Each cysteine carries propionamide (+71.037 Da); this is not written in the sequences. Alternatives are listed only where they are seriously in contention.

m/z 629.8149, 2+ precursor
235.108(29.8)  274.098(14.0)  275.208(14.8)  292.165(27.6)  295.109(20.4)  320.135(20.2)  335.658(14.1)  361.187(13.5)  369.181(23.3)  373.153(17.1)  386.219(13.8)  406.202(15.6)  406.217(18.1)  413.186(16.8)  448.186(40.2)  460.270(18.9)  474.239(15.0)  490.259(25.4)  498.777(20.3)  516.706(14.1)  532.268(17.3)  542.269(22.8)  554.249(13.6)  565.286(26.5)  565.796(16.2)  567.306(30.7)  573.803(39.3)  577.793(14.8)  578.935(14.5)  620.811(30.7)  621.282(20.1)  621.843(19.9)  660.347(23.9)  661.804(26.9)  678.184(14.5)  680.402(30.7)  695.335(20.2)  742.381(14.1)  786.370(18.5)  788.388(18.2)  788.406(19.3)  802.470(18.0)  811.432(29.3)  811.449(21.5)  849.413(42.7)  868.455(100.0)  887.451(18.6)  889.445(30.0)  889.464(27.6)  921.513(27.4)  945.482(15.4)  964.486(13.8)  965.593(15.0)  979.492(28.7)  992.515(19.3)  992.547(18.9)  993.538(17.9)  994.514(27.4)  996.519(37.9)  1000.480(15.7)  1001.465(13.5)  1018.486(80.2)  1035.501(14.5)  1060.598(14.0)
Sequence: DFQGMLEYKK (99%)
Modified residues: none | Calculated mass: 1257.6064 Da | Mass error: +7.1 ppm | Intensity explained: 29% | Source protein: Unconventional myosin-Va (MYO5A, Q9Y4I1) | Residues: 1472-1481 | Taxon: Homo sapiens | Measured neutral mass: 1257.615 Da
Assignments:
m/z 235.108: a2+
m/z 275.208: y2+
m/z 373.153: b3-H2O+
m/z 406.217: y6++
m/z 448.186: b4+
m/z 490.259: y8-NH3++
m/z 567.306: y4+
m/z 620.811: precursor-H2O++
m/z 680.402: y5+
m/z 811.432: y6+
m/z 868.455: y7+
m/z 979.492: y8-NH3+
m/z 996.519: y8+

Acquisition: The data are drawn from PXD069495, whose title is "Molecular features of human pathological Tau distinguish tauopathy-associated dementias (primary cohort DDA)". The biological source of the sample is Homo sapiens. Sample details: material: cerebral cortex; clinical group: Alzheimer disease; extract: sarkosyl-insoluble fraction. Digestion enzyme: trypsin. Spectra were acquired on timsTOF Pro.